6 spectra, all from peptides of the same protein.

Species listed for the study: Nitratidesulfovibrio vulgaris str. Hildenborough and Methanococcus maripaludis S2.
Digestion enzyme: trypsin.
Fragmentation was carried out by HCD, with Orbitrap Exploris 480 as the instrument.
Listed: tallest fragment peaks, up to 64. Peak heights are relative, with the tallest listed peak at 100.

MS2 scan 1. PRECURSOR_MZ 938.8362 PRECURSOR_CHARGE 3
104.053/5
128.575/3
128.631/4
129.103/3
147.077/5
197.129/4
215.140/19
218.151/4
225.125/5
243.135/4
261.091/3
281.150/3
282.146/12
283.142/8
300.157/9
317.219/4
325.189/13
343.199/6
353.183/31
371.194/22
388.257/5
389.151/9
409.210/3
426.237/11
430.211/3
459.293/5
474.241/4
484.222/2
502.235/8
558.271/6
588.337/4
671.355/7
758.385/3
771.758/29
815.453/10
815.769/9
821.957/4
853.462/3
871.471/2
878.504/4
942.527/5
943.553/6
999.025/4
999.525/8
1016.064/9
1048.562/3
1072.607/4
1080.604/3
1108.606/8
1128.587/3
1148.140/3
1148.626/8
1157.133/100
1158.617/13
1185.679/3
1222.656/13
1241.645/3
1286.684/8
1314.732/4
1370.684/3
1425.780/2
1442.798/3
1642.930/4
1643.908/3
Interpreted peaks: {"218.151": "y2 +AK", "317.219": "y3 +V", "388.257": "y4 +A", "459.293": "y5 +A", "588.337": "y6 +E", "943.553": "y9 +KQV", "1072.607": "y10 +E", "1185.679": "y11 +L", "1314.732": "y12 +E", "1442.798": "y13 +Q", "821.957": "y15 2+ +SL", "878.504": "y16 2+ +L", "942.527": "y17 2+ +Q", "1016.064": "y18 2+ +F", "1108.606": "y20 2+ +GQ", "1157.133": "y21 2+ +P", "1222.656": "y22 2+ +M", "1286.684": "y24 2+ +GA", "243.135": "b2 +EI", "300.157": "b3 +G", "371.194": "b4 +A", "502.235": "b5 +M", "129.103": "y1-H2O", "1425.780": "y13-NH3", "1148.626": "y21-NH3 2+", "225.125": "b2-H2O", "282.146": "b3-H2O", "353.183": "b4-H2O", "484.222": "b5-H2O", "215.140": "a2", "343.199": "a4", "474.241": "a5", "283.142": "internal PGQ", "430.211": "internal PGQF", "558.271": "internal PGQFQ", "671.355": "internal PGQFQL", "104.053": "imm M"}
Assignment: EIGAMPGQFQLSLQELEKQVEAAVAK
Assignment confidence: 0.99

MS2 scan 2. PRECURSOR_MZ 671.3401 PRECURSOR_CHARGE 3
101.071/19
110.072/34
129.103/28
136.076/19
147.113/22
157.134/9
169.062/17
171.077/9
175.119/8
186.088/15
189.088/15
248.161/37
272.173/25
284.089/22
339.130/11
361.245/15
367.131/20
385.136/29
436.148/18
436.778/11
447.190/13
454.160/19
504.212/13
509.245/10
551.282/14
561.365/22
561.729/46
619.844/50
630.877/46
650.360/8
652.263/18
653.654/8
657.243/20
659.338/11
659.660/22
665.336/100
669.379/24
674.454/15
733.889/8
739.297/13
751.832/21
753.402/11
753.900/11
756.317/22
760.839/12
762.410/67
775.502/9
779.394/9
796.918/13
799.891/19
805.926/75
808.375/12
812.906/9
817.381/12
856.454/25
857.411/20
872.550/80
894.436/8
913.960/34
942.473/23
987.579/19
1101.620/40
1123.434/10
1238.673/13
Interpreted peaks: {"147.113": "y1 +K", "248.161": "y2 +T", "361.245": "y3 +L", "561.365": "y5 +SL", "674.454": "y6 +L", "775.502": "y7 +T", "872.550": "y8 +P", "436.778": "y8 2+", "987.579": "y9 +D", "1101.620": "y10 +N", "1238.673": "y11 +H", "619.844": "y11 2+", "669.379": "y12 2+ +V", "762.410": "y14 2+ +GE", "805.926": "y15 2+ +S", "856.454": "y16 2+ +T", "913.960": "y17 2+ +D", "942.473": "y18 2+ +G", "186.088": "b2 +QG", "129.103": "y1-H2O", "753.402": "y14-H2O 2+", "753.900": "y14-NH3 2+", "796.918": "y15-H2O 2+", "169.062": "b2-NH3", "284.089": "b3-NH3", "385.136": "b4-NH3", "657.243": "b7-H2O", "756.317": "b8-H2O", "447.190": "b9-H2O 2+", "504.212": "b10-H2O 2+", "1123.434": "b11-NH3", "561.729": "b11-H2O 2+", "760.839": "b15-H2O 2+", "817.381": "b16-H2O 2+", "101.071": "a1", "665.336": "precursor-H2O 3+", "171.077": "internal TS-H2O", "189.088": "internal TS", "110.072": "imm H"}
Assignment: QGDTSGEVHNDPTLSLLTK
Assignment confidence: 0.99

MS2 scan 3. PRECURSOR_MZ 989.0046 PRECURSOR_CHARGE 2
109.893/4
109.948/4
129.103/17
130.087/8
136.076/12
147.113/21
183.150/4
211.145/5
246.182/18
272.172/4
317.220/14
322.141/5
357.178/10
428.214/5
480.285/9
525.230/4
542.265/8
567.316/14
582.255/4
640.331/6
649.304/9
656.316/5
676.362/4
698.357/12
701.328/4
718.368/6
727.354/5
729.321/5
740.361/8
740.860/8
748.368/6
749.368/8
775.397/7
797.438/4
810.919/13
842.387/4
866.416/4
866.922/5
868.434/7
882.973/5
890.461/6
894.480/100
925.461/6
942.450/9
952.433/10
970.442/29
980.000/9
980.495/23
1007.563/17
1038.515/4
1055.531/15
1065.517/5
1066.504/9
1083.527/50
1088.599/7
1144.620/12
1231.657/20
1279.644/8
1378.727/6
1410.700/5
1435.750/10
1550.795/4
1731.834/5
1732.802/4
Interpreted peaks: {"147.113": "y1 +K", "246.182": "y2 +V", "317.220": "y3 +A", "480.285": "y4 +Y", "567.316": "y5 +S", "698.357": "y6 +M", "894.480": "y8 +PV", "1007.563": "y9 +I", "1144.620": "y10 +H", "1231.657": "y11 +S", "1378.727": "y12 +F", "1435.750": "y13 +G", "718.368": "y13 2+", "775.397": "y14 2+ +N", "810.919": "y15 2+ +A", "868.434": "y16 2+ +D", "357.178": "b4", "428.214": "b5 +A", "542.265": "b6 +N", "970.442": "b10", "1083.527": "b11 +I", "1279.644": "b13 +PV", "640.331": "b13 2+", "1410.700": "b14 +M", "749.368": "b15 2+ +S", "1731.834": "b17 +YA", "866.416": "b17 2+", "129.103": "y1-H2O", "130.087": "y1-NH3", "525.230": "b6-NH3", "582.255": "b7-NH3", "729.321": "b8-NH3", "952.433": "b10-H2O", "1065.517": "b11-H2O", "1066.504": "b11-NH3", "740.361": "b15-H2O 2+", "740.860": "b15-NH3 2+", "942.450": "a10", "1055.531": "a11", "980.000": "precursor-H2O 2+", "980.495": "precursor-NH3 2+", "183.150": "internal IP-CO", "211.145": "internal IP", "322.141": "internal SYA", "649.304": "internal PVMSYA", "136.076": "imm Y", "866.922": "b17 2+ M+1"}
Assignment: AGLDANGFSHIPVMSYAVK
Assignment confidence: 0.99

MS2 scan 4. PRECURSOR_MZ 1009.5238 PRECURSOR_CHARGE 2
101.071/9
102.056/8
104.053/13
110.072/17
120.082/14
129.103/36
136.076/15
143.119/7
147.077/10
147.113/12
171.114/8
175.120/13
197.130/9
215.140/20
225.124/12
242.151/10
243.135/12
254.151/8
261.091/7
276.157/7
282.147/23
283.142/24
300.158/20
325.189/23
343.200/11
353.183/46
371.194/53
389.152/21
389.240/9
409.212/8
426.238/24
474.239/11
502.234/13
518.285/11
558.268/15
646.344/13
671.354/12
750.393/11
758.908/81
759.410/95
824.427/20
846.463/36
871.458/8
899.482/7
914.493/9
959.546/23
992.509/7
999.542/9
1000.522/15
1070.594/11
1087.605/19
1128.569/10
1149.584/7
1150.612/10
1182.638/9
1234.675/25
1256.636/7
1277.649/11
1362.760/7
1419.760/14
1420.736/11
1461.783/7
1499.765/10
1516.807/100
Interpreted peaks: {"147.113": "y1 +K", "276.157": "y2 +E", "389.240": "y3 +L", "518.285": "y4 +E", "646.344": "y5 +Q", "846.463": "y7 +SL", "959.546": "y8 +L", "1087.605": "y9 +Q", "1234.675": "y10 +F", "1419.760": "y12 +GQ", "1516.807": "y13 +P", "758.908": "y13 2+", "824.427": "y14 2+ +M", "243.135": "b2 +EI", "300.158": "b3 +G", "371.194": "b4 +A", "502.234": "b5 +M", "129.103": "y1-H2O", "750.393": "y13-NH3 2+", "225.124": "b2-H2O", "282.147": "b3-H2O", "353.183": "b4-H2O", "102.056": "a1", "215.140": "a2", "343.200": "a4", "474.239": "a5", "1000.522": "precursor-H2O 2+", "143.119": "internal IG-CO", "171.114": "internal IG", "242.151": "internal QL", "283.142": "internal PGQ", "558.268": "internal PGQFQ", "671.354": "internal PGQFQL", "101.071": "imm Q", "104.053": "imm M", "120.082": "imm F", "759.410": "y13 2+ M+1"}
Assignment: EIGAMPGQFQLSLQELEK
Assignment confidence: 0.99

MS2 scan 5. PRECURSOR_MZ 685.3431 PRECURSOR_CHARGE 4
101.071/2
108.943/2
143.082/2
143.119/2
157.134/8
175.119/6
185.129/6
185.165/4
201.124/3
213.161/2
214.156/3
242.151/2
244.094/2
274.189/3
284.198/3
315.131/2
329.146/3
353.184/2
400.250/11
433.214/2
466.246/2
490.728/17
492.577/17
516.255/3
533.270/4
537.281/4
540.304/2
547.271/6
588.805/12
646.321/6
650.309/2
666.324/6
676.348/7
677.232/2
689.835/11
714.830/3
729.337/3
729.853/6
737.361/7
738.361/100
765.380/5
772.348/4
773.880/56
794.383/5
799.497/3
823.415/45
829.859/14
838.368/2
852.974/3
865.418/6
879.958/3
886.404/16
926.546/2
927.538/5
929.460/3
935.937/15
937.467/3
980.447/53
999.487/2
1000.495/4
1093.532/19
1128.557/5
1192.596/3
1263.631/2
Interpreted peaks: {"175.119": "y1 +R", "799.497": "y7", "400.250": "y7 2+", "588.805": "y10 2+ +MMD", "646.321": "y11 2+ +D", "689.835": "y12 2+ +S", "738.361": "y13 2+ +P", "492.577": "y13 3+", "773.880": "y14 2+ +A", "516.255": "y14 3+", "823.415": "y15 2+ +V", "879.958": "y16 2+ +I", "937.467": "y17 2+ +D", "143.082": "b2 +AA", "242.151": "b3 +V", "466.246": "b5 +SH", "537.281": "b6 +A", "666.324": "b7 +E", "737.361": "b8 +A", "794.383": "b9 +G", "865.418": "b10 +A", "433.214": "b10 2+", "980.447": "b11 +D", "490.728": "b11 2+", "1093.532": "b12 +I", "547.271": "b12 2+", "1192.596": "b13 +V", "1263.631": "b14 +A", "729.853": "y13-NH3 2+", "214.156": "a3", "157.134": "internal AI-CO", "185.129": "internal AI", "185.165": "internal IV-CO", "213.161": "internal IV", "244.094": "internal GAD", "284.198": "internal IVA", "315.131": "internal AGAD", "329.146": "internal AEAG", "677.232": "internal PSDMMD", "101.071": "imm Q"}
Assignment: AAVSHAEAGADIVAPSDMMDGRVQAIR
Assignment confidence: 0.99

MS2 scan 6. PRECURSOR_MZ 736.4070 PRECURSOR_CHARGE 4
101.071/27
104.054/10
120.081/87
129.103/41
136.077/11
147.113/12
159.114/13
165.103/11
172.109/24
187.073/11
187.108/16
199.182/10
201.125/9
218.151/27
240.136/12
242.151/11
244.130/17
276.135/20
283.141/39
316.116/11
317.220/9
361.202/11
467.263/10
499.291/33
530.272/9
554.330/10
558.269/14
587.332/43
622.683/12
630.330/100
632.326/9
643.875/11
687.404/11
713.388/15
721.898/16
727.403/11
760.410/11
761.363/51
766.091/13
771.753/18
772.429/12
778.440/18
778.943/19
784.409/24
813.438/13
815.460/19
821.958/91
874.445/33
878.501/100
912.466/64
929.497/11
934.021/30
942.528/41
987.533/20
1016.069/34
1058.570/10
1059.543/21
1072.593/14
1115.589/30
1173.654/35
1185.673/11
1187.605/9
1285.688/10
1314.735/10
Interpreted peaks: {"147.113": "y1 +K", "218.151": "y2 +A", "317.220": "y3 +V", "159.114": "y3 2+", "687.404": "y7", "815.460": "y8 +Q", "1072.593": "y10 +EK", "1185.673": "y11 +L", "1314.735": "y12 +E", "721.898": "y13 2+ +Q", "778.440": "y14 2+ +L", "821.958": "y15 2+ +S", "878.501": "y16 2+ +L", "942.528": "y17 2+ +Q", "1016.069": "y18 2+ +F", "771.753": "y21 3+ +PGQ", "499.291": "b5", "630.330": "b6 +M", "784.409": "b8 +PG", "912.466": "b9 +Q", "1059.543": "b10 +F", "530.272": "b10 2+", "1187.605": "b11 +Q", "129.103": "y1-H2O", "201.125": "y2-NH3", "713.388": "y13-NH3 2+", "813.438": "y15-NH3 2+", "934.021": "y17-NH3 2+", "240.136": "b2-H2O", "242.151": "internal QL", "276.135": "internal QF", "283.141": "internal PGQ", "558.269": "internal PGQFQ", "101.071": "imm Q", "104.054": "imm M", "120.081": "imm F", "778.943": "y14 2+ M+1"}
Assignment: KEIGAMPGQFQLSLQELEKQVEAAVAK
Assignment confidence: 0.90
Looks chimeric with: SVGLGALLGLDDWR, charge 2, m/z 736.41; its peaks: b2 187.108, b3 244.130, y2 361.202, y6 761.363, y7 874.445, y8 987.533, y9 1058.570, y10 1115.589, y12 1285.688

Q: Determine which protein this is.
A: Delta-aminolevulinic acid dehydratase (hemB, Q72DS3, Nitratidesulfovibrio vulgaris).

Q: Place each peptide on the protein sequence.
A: KEIGAMPGQFQLSLQELEKQVEAAVAK (46-72), EIGAMPGQFQLSLQELEK (47-64), EIGAMPGQFQLSLQELEKQVEAAVAK (47-72), QGDTSGEVHNDPTLSLLTK (136-154), AAVSHAEAGADIVAPSDMMDGRVQAIR (155-181), AGLDANGFSHIPVMSYAVK (182-200).

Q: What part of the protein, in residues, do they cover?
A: Residues covered: 92; residues in the protein: 330; coverage: 28%.